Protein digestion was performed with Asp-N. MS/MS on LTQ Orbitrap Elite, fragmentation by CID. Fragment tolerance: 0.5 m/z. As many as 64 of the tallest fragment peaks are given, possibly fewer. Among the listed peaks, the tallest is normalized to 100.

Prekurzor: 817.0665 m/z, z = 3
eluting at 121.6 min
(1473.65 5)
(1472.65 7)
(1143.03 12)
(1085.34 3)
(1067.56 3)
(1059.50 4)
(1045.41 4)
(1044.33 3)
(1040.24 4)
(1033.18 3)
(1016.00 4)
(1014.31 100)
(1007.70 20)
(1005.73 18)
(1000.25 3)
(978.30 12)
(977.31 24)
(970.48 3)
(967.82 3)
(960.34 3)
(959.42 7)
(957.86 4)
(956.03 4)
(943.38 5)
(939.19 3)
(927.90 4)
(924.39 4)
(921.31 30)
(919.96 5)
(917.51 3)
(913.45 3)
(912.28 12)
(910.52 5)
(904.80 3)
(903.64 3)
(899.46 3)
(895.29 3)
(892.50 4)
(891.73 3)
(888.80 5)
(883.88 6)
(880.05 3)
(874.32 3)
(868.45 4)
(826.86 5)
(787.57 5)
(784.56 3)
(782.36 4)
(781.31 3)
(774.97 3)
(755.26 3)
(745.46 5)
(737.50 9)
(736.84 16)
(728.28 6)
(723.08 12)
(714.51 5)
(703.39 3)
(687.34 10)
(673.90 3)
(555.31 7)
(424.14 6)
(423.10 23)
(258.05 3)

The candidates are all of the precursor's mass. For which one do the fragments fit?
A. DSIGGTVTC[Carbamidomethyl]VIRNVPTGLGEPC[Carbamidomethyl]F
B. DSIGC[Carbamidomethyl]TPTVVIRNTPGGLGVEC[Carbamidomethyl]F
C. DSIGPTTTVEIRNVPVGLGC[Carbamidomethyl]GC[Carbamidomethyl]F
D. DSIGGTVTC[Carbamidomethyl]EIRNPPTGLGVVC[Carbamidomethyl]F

Answer: A

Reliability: high, 99%
Matched peaks:
y3	423.10
y3 isotope	424.14
y12^2+	673.90
b13^2+	687.34
b14^2+	736.84
y16^2+	910.52
b18-H2O^2+ or b18-NH3^2+	912.28
b18^2+	921.31
y9-H2O	959.42
y9-H2O isotope	960.34
y9	977.31
y9 isotope	978.30
b20^2+	1014.31
y20^2+	1067.56
b22^2+	1143.03
b14	1472.65
b14 isotope	1473.65